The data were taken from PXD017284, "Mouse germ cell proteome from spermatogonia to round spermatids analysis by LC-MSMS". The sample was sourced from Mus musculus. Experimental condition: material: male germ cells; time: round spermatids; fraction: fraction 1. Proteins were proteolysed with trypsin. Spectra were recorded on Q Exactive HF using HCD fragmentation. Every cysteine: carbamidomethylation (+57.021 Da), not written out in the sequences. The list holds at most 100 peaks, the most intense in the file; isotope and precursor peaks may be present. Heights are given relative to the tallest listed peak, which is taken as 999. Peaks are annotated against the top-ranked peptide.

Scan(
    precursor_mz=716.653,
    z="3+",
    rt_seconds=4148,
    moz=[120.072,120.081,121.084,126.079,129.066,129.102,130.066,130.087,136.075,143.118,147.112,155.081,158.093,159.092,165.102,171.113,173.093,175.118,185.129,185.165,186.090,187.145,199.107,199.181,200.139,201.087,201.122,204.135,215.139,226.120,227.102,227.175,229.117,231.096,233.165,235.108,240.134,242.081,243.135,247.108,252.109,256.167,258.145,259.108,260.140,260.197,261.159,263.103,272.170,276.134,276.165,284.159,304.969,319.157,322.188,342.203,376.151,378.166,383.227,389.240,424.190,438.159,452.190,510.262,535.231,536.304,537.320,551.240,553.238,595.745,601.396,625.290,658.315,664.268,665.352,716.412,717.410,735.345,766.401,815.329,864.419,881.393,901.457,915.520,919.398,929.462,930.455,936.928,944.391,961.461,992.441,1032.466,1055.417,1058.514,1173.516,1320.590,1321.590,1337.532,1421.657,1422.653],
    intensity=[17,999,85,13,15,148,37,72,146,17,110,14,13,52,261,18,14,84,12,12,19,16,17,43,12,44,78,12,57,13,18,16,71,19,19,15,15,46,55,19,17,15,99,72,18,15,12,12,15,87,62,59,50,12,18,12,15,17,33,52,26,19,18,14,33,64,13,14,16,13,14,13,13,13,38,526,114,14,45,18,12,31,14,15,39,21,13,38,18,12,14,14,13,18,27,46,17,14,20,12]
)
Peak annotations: 147.112 is y1, 389.240 is y3, 536.304 is y4, 665.352 is y5, 766.401 is y6, 929.462 is y7, 1058.514 is y8, 1173.516 is y9, 1320.590 is y10, 1421.657 is y11, 936.928 is y15(2+), 276.134 is b2, 129.102 is y1-18, 130.087 is y1-17, 258.145 is y2-18, 130.066 is y2-17(2+), 260.140 is y4-17(2+), 259.108 is b2-17, 992.441 is b16-18(2+), 173.093 is int AE-28, 201.087 is int AE, 215.139 is int IE-28, 231.096 is int TE, 233.165 is int FI-28, 235.108 is int FD-28, 243.135 is int IE, 252.109 is int NH, 261.159 is int FI, 263.103 is int FD, 378.166 is int TEF, 452.190 is int AENH, 120.081 is imm F, 136.075 is imm Y, 121.084 is imm F M+1, 1321.590 is y10 M+1, 1422.653 is y11 M+1
Call: FQAENHTFDEYTEFIEK, probability 0.99
PTMs: none
Chemical formula: C98H134N22O33
Intensity explained: 53%
Bond coverage: 11 of 16
Protein's organism: Mus musculus
Precursor neutral mass: 2146.937 Da